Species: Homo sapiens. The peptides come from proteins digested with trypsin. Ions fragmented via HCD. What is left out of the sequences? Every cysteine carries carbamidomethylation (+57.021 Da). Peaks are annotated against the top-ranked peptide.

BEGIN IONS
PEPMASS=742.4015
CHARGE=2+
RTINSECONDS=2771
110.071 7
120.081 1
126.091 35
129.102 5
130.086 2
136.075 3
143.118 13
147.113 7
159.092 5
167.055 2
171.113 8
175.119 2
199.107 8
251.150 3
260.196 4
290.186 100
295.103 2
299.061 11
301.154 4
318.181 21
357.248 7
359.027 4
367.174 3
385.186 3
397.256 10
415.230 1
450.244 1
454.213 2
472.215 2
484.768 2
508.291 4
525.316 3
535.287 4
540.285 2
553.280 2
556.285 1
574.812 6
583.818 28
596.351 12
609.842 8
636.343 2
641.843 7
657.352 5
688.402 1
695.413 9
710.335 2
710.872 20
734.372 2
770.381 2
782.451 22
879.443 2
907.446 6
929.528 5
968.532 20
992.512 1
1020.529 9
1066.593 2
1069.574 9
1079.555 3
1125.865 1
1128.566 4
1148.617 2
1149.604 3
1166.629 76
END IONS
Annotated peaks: 147.113 = y1 +K, 260.196 = y2 +L, 397.256 = y3 +H, 525.316 = y4 +Q, 596.351 = y5 +A, 695.413 = y6 +V, 782.451 = y7 +S, 968.532 = y8 +W, 484.768 = y8²⁺, 1069.574 = y9 +T, 535.287 = y9²⁺, 1166.629 = y10 +P, 583.818 = y10²⁺, 657.352 = y11²⁺ +F, 171.113 = b1 +(ac)-K, 318.181 = b2 +F, 415.230 = b3 +P, 129.102 = y1-H2O, 130.086 = y1-NH3, 508.291 = y4-NH3, 1148.617 = y10-H2O, 1149.604 = y10-NH3, 574.812 = y10-H2O²⁺, 301.154 = b2-NH3, 143.118 = a1, 290.186 = a2, 199.107 = internal PT, 251.150 = internal HL, 367.174 = internal PTW-H2O, 385.186 = internal PTW, 450.244 = internal AQHL, 472.215 = internal PTWS, 110.071 = imm H, 120.081 = imm F, 159.092 = imm W
Putative peptide: (ac)-KFPTWSVAQHLK, fairly confident, 90%
Chemical formula: C71H106N18O17
Calculated mass: 1482.7983 Da
Explained intensity: 74%
Cleavages seen: 11 of 11
Protein match: Lysozyme g-like protein 2 (LYG2, Q86SG7)
Protein positions: 162-173
Neutral mass: 1482.788 Da